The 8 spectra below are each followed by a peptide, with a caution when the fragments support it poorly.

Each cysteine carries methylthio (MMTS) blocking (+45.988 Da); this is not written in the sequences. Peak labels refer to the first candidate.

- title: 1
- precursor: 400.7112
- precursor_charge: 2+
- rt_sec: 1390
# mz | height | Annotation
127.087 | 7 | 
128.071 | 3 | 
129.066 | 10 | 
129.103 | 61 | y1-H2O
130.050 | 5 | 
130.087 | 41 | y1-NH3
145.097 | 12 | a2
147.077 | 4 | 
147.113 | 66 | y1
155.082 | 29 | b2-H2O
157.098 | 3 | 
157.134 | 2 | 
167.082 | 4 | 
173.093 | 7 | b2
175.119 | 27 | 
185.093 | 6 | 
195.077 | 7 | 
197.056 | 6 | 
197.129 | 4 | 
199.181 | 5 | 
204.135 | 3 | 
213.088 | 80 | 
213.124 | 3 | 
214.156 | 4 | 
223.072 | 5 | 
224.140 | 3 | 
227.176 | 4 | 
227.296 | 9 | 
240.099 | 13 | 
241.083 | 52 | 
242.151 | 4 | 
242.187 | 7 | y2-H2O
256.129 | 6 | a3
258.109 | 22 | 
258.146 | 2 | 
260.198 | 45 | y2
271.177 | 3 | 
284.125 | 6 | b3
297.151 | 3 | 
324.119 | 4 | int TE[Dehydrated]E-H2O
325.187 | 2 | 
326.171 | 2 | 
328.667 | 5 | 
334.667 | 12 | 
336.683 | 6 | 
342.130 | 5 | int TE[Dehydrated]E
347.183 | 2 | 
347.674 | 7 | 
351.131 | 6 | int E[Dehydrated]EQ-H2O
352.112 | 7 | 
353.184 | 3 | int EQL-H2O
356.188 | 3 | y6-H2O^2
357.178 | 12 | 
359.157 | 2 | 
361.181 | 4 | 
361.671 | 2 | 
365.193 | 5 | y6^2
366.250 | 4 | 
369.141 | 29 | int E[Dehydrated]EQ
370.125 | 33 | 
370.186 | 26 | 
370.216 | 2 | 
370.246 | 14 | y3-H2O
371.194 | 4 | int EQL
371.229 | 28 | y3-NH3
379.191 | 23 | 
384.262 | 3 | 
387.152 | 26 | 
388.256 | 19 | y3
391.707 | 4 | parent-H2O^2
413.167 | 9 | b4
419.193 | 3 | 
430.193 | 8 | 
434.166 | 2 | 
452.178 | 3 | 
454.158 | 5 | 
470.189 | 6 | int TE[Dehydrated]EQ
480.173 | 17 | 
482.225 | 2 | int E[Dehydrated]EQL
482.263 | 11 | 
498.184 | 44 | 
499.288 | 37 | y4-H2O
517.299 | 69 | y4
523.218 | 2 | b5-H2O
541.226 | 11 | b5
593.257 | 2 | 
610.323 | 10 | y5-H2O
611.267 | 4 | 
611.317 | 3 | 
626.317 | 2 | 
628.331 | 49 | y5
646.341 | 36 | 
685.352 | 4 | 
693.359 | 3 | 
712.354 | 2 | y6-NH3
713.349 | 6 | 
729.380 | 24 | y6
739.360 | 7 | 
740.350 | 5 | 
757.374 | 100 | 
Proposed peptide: ATE[Dehydrated]EQLK
Certainty: weak
Runners-up: ATEE[Dehydrated]QLK - very weak; AT[Dehydrated]EEQLK - very weak

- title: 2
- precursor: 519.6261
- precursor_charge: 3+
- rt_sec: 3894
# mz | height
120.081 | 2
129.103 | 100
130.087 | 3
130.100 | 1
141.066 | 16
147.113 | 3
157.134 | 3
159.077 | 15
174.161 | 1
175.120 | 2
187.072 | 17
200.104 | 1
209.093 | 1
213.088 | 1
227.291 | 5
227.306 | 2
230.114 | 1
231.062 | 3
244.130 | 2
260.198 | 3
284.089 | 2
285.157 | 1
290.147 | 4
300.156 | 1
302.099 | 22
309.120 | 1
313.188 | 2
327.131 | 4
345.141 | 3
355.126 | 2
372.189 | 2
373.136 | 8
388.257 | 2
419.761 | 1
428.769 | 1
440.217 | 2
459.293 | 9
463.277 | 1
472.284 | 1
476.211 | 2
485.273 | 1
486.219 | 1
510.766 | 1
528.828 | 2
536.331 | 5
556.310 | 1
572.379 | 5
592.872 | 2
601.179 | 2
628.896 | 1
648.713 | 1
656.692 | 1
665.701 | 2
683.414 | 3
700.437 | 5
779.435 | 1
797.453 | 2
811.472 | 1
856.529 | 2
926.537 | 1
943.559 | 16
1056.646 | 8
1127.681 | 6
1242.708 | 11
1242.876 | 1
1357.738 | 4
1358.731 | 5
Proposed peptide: unknown

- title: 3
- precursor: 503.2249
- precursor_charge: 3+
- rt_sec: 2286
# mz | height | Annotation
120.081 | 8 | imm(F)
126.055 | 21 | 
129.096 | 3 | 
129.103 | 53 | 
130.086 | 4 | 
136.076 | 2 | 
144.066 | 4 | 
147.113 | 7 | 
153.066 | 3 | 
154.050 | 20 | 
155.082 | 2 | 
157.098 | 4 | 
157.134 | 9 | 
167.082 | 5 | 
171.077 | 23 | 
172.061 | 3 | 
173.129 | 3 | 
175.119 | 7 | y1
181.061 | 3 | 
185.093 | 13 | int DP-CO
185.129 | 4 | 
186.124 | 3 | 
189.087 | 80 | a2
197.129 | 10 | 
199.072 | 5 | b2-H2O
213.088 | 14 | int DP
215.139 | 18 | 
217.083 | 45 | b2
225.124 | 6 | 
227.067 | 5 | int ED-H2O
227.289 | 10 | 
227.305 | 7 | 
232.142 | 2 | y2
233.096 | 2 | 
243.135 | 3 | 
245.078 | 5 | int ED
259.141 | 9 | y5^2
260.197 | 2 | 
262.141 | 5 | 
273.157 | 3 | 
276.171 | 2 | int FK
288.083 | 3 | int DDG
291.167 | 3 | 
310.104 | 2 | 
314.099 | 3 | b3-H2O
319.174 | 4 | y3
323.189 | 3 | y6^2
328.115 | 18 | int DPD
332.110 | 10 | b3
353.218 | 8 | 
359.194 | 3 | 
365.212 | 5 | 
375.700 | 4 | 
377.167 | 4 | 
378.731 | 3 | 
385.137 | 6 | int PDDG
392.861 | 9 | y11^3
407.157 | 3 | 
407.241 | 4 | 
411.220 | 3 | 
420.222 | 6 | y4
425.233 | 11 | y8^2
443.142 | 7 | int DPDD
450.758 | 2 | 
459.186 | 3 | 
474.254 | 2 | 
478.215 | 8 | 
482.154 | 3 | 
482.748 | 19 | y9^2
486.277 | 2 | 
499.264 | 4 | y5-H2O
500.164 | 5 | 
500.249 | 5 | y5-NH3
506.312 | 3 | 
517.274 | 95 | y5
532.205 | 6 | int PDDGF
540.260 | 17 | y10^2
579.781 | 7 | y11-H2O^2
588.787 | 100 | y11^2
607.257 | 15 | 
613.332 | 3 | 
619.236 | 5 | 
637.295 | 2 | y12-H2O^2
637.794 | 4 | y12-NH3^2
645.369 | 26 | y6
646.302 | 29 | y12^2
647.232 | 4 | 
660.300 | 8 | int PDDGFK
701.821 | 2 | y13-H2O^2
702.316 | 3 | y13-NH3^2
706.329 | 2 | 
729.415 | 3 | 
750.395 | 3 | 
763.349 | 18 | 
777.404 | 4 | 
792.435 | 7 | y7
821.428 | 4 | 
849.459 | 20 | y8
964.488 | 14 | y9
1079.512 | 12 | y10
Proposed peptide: SEDPDDGFKPTSGR
Certainty: very strong

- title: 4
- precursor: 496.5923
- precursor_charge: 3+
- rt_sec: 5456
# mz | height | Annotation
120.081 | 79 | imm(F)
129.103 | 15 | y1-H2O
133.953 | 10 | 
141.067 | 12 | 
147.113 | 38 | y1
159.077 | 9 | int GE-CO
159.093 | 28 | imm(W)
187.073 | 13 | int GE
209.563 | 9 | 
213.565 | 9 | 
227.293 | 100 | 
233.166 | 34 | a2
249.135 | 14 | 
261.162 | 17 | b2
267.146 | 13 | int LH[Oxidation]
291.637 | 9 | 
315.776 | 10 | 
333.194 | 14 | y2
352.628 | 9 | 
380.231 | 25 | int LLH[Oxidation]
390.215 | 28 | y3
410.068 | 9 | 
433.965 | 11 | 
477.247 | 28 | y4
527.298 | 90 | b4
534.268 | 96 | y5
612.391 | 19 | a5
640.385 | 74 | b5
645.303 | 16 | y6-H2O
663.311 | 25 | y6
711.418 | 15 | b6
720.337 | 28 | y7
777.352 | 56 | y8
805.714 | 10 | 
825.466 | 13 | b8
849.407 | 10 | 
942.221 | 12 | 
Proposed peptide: FLLH[Oxidation]LAGGEGSGWK
Certainty: moderate

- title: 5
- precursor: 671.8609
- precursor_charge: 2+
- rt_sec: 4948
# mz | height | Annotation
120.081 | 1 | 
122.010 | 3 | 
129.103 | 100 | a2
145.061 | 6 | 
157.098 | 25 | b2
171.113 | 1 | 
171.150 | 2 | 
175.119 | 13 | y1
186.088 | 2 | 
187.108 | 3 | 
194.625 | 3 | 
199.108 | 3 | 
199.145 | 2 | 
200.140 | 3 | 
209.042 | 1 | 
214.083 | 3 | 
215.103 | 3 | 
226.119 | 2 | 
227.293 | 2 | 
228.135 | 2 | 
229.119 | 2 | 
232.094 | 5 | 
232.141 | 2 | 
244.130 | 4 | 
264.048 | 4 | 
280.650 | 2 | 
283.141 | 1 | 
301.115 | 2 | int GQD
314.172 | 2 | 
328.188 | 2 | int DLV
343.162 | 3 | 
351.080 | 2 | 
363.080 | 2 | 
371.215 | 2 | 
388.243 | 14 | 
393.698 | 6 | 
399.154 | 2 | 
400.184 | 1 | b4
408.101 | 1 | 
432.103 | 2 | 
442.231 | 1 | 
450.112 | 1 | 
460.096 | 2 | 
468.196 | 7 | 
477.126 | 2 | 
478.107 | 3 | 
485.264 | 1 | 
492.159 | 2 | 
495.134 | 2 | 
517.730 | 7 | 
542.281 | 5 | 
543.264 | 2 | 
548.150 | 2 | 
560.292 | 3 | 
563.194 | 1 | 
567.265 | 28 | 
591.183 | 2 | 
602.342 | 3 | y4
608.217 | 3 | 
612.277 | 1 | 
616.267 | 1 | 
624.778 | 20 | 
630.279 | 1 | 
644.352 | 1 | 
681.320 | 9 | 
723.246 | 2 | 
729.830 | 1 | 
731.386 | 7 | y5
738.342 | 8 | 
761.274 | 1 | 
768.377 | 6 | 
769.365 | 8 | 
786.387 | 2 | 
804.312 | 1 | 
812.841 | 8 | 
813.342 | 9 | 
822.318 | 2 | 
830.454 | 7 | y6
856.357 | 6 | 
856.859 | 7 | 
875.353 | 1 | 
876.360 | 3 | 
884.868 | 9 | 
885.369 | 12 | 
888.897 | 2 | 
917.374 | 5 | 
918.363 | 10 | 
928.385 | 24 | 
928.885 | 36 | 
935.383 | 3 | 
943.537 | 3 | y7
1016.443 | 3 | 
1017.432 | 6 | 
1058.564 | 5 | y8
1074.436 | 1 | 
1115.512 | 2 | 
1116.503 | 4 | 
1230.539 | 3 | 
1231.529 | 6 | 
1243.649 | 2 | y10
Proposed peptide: VGQDLVEWQIR
Certainty: strong

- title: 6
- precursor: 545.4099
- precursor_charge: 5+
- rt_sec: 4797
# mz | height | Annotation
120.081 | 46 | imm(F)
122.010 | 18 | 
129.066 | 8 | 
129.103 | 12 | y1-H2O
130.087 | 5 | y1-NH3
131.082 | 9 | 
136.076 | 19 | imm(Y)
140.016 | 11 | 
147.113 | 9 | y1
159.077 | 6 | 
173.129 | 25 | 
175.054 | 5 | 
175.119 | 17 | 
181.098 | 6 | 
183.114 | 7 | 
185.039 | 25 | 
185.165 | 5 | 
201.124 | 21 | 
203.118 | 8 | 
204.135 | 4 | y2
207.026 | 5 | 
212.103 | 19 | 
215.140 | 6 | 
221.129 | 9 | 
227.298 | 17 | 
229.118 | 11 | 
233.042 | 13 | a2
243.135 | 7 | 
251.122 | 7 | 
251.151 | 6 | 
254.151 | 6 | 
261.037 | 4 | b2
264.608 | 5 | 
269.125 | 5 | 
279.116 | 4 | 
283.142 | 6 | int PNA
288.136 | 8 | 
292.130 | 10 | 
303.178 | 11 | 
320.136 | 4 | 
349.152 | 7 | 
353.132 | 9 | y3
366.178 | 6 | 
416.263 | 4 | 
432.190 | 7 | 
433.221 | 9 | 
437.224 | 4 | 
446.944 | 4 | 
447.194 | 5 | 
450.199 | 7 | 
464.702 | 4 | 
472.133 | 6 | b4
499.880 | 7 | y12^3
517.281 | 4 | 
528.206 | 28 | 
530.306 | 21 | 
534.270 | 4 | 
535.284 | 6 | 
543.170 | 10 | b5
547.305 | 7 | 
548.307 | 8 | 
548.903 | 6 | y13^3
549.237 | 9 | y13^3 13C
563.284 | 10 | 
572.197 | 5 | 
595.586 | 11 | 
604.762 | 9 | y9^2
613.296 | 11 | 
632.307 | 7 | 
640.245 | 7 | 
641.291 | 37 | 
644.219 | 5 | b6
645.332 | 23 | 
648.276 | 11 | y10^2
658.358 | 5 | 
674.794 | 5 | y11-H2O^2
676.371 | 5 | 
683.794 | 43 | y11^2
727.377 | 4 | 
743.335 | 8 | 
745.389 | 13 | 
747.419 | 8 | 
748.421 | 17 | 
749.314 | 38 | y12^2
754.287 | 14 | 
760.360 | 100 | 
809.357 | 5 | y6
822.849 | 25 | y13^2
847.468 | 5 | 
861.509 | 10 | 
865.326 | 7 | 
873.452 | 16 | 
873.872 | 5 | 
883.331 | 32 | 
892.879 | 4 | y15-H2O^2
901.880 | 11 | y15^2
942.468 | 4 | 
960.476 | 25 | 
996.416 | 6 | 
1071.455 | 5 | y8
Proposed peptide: [Glu->pyro-Glu]-ECPNATCGAGTFMASHFDRHYCGK
Certainty: moderate

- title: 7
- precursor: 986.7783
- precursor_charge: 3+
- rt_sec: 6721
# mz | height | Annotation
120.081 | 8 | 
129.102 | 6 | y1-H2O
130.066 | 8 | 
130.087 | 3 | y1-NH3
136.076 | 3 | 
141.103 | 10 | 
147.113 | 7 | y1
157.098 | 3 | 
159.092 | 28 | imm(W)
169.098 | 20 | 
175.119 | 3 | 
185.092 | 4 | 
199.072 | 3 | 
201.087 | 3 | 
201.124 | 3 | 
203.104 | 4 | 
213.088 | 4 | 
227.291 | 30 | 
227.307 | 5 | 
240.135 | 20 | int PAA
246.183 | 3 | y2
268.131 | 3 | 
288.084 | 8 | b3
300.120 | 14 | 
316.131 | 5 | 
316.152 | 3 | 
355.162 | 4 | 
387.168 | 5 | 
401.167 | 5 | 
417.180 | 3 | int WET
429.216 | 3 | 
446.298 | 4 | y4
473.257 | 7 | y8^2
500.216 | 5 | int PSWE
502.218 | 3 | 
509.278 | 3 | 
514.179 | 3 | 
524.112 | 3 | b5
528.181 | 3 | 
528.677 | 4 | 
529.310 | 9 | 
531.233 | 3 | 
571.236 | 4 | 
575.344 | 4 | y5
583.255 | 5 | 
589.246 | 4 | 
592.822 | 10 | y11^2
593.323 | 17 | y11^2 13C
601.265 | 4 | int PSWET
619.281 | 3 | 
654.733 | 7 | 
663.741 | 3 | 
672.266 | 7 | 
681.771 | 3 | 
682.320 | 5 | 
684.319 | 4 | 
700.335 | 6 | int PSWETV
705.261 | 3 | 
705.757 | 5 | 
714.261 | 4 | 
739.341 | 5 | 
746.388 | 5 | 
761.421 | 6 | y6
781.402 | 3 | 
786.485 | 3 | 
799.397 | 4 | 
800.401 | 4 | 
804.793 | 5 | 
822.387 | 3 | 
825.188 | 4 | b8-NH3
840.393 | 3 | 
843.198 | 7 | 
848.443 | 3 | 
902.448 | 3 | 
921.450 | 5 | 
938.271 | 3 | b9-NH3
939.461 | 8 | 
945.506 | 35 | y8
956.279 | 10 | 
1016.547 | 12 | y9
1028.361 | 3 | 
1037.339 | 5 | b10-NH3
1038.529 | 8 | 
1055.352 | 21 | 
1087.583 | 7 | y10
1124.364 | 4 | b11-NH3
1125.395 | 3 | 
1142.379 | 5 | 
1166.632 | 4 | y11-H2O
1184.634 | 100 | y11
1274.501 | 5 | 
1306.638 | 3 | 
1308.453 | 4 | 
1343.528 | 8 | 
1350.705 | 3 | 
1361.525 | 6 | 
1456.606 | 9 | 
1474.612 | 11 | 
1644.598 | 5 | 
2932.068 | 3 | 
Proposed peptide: N[Deamidated]GDCSNGM[Oxidation]IVSTTTESIPAAPSWETVVK selected as M+1
Certainty: strong
Runners-up: NGDCSN[Deamidated]GM[Oxidation]IVSTTTESIPAAPSWETVVK selected as M+1 - very weak

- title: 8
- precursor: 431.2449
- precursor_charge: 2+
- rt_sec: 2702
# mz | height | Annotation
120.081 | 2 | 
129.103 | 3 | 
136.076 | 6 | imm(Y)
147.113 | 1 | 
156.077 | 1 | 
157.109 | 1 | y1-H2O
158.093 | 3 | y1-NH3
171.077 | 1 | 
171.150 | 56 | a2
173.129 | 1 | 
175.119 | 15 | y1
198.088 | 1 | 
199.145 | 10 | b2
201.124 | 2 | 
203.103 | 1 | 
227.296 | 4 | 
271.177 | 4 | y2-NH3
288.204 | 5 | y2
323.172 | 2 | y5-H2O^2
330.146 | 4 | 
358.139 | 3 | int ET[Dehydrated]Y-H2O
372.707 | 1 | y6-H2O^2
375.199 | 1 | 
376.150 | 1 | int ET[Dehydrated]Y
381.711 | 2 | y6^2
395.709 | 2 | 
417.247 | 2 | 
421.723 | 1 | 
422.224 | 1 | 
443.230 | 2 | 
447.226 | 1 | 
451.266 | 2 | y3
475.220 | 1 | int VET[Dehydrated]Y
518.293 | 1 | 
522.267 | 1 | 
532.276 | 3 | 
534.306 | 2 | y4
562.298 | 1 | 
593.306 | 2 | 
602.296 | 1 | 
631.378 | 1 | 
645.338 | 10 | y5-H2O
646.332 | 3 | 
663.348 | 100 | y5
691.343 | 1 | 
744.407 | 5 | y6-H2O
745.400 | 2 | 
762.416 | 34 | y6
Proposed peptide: VVET[Dehydrated]YIR
Certainty: moderate
Runners-up: VVE[Dehydrated]TYIR - very weak

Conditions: Sample from Arabidopsis thaliana. Recorded for this sample: strain: Col-0; material: seedlings, 7-day-old; extract: streptavidin pull-down of biotinylated proteins, on-bead trypsin digest. Digest: trypsin. Fragmentation was carried out by HCD, with Orbitrap Exploris 480 as the instrument.